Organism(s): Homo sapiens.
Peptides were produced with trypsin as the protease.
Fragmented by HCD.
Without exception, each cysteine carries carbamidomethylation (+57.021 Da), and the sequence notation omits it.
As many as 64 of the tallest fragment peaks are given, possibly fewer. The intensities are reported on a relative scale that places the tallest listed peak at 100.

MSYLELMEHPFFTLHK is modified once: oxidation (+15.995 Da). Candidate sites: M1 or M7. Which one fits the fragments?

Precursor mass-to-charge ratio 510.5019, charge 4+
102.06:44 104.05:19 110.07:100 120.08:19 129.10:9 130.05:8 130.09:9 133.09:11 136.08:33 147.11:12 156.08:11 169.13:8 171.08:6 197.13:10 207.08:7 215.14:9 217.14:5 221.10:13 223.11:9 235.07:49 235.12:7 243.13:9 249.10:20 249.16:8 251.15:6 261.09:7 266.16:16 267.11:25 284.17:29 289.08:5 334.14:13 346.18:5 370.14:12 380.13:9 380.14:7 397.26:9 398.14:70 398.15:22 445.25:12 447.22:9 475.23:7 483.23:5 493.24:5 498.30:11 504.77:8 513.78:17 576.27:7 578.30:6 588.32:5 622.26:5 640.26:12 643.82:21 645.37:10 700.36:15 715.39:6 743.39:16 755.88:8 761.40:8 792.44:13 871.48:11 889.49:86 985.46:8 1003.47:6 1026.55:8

It sits on M1: M[Oxidation]SYLELMEHPFFTLHK. b2 at 235.07, b3 at 398.14 and y10^2 at 643.82 will fit M1 but will not fit M7.

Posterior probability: 99%
Peak assignments: 147.11 = y1; 284.17 = y2; 397.26 = y3; 498.30 = y4; 645.37 = y5; 792.44 = y6; 889.49 = y7; 445.25 = y7^2; 1026.55 = y8; 513.78 = y8^2; 578.30 = y9^2; 643.82 = y10^2; 700.36 = y11^2; 235.07 = b2; 398.14 = b3; 640.26 = b5; 129.10 = y1-H2O; 130.09 = y1-NH3; 266.16 = y2-H2O; 871.48 = y7-H2O; 504.77 = y8-H2O^2; 755.88 = y12-H2O^2; 171.08 = b2-CH4SO; 334.14 = b3-CH4SO; 380.13 = b3-H2O; 447.22 = b4-CH4SO; 576.27 = b5-CH4SO; 622.26 = b5-H2O; 207.08 = a2; 370.14 = a3; 197.13 = int. TL-H2O; 215.14 = int. TL; 235.12 = int. HP; 243.13 = int. LE; 249.10 = int. EH-H2O; 251.15 = int. LH; 267.11 = int. EH; 380.14 = int. MEH-H2O; 398.15 = int. MEH; 493.24 = int. PFFT; 743.39 = int. PFFTLH; 102.06 = E immonium; 104.05 = M immonium; 110.07 = H immonium; 120.08 = F immonium; 136.08 = Y immonium